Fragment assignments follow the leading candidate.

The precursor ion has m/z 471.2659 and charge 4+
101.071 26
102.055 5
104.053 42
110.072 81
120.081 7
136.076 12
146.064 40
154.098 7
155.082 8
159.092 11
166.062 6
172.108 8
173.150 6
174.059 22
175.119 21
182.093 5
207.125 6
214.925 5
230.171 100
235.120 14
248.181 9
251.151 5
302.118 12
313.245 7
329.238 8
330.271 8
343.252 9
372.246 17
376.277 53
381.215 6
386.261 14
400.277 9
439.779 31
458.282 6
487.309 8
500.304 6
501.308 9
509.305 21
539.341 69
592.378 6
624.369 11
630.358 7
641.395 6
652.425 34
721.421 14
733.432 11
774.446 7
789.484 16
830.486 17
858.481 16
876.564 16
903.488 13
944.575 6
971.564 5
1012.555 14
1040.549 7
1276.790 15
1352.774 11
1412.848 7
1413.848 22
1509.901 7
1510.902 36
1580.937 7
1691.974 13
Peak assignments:
* 376.277 = y1
* 539.341 = y2
* 652.425 = y3
* 789.484 = y4
* 1412.848 = y7
* 1509.901 = y8
* 1580.937 = y9
* 174.059 = b1
* 302.118 = b2
* 1691.974 = y10-17
* 146.064 = a1
* 592.378 = internal PHK[TMT6plex]
* 624.369 = internal HK[TMT6plex]E
* 721.421 = internal PHK[TMT6plex]E
* 858.481 = internal PHK[TMT6plex]EH
* 971.564 = internal PHK[TMT6plex]EHL
* 101.071 = imm Q
* 102.055 = imm E
* 104.053 = imm M
* 110.072 = imm H
* 136.076 = imm Y
* 230.171 = intact tag
Proposed sequence: [Acetyl]-MQAPHK[TMT6plex]EHLYK[TMT6plex] - 99%
PTMs: acetylation on the N-terminus, a TMT 6/10/11-plex tag on K6 and a TMT 6/10/11-plex tag on K11; Formula: C80[13C]8H138N20[15N]2O21S; Share of listed intensity explained: 56%; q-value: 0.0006; Source protein: Ras-related protein Rab-38 (RAB38, P57729); Location: 1-11; Order taken from the database: H5-E7

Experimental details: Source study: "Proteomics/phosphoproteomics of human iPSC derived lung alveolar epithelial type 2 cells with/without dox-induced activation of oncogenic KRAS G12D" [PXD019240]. The sample originates from Homo sapiens. The digestion used trypsin. Data were collected on Q Exactive HF-X. These are deconvoluted peaks, so an ion of higher charge, the precursor included, can appear at its 1+ m/z.